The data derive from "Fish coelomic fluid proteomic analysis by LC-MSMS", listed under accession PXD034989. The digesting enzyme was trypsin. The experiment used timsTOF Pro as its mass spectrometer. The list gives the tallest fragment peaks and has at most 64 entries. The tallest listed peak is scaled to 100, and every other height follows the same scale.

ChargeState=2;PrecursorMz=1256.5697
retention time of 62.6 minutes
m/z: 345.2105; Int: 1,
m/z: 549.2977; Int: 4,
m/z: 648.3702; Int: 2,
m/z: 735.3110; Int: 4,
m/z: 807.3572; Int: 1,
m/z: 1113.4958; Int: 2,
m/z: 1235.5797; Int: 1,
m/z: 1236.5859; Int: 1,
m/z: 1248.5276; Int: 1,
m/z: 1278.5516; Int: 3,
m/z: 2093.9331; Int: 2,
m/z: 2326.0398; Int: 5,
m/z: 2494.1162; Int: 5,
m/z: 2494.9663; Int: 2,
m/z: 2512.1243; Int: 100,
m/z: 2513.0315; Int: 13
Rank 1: SVTMC[Carbamidomethyl]GVAQEDVSENQEVFGPTK - fairly high
Theoretical neutral mass: 2511.1258 Da | Precursor mass error: -0.4 ppm | Share of listed intensity explained: 82% | Cleavages seen: 7 of 22 | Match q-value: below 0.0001 | Order not shown by the fragments: S1-V2, T3-M4, C5-V7, A8-V12, S13-E17, F19-G20, P21-K23
Fragment assignments:
| m/z | ion |
|---|---|
| 345.21 | y3 |
| 549.30 | y5 |
| 648.37 | y6 |
| 1235.58 | y11 |
| 2093.93 | y19 |
| 2326.04 | y21 |
| 735.31 | b7 |
| 2512.12 | parent |
| 1236.59 | y11+i |